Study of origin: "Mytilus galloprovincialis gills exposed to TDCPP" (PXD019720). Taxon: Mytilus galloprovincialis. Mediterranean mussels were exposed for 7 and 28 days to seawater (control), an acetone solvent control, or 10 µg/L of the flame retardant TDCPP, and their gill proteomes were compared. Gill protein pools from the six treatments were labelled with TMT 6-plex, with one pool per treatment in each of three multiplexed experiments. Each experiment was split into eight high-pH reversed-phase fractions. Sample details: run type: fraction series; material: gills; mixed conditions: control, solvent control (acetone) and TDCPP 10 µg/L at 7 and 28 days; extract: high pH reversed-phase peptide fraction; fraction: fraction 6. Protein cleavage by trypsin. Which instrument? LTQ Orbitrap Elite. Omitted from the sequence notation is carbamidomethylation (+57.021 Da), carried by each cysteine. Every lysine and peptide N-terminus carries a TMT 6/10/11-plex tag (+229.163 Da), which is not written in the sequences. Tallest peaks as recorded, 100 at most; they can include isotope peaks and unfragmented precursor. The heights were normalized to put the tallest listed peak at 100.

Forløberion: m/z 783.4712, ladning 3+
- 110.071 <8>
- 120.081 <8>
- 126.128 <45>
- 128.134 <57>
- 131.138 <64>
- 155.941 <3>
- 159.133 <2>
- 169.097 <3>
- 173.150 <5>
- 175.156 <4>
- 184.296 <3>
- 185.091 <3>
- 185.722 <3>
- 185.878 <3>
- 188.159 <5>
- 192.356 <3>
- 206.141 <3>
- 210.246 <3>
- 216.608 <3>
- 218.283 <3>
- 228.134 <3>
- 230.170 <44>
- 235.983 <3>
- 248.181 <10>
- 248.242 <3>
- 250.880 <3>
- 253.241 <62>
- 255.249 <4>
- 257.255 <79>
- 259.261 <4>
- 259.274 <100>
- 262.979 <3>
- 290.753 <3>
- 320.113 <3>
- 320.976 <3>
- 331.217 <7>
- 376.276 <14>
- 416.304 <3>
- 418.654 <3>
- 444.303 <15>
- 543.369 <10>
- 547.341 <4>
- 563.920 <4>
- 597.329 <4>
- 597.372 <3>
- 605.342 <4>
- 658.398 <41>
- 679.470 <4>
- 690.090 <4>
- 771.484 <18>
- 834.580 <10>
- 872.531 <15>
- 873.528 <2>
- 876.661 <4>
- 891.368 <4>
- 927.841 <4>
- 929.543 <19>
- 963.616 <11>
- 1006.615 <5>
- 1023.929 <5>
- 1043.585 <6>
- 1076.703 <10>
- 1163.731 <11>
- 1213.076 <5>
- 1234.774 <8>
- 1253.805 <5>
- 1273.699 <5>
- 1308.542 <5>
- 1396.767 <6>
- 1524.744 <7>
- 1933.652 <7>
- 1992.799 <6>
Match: TLVDLTGNAASIETKK [almost certain]
Modifications: only the fixed ones
Calculated monoisotopic mass: 2347.3931 Da
Error: -0.6 ppm
Share of listed intensity explained: 48%
Bond coverage: 14 of 15
Protein match: RRM domain-containing protein (MGAL_10B048552, A0A8B6E7S3)
Position in protein: 190-205
Taxon: Mytilus galloprovincialis
Observed mass: 2347.392 Da
Labelled peaks: [(126.128, "tag reporter"), (128.134, "tag reporter"), (131.138, "tag reporter"), (230.170, "cleaved tag"), (331.217, "b1"), (376.276, "y1"), (416.304, "a2"), (444.303, "b2"), (543.369, "b3"), (658.398, "b4"), (771.484, "b5"), (834.580, "y3"), (872.531, "b6"), (873.528, "b6 M+1"), (929.543, "b7"), (963.616, "y4"), (1043.585, "b8"), (1076.703, "y5"), (1163.731, "y6"), (1234.774, "y7")]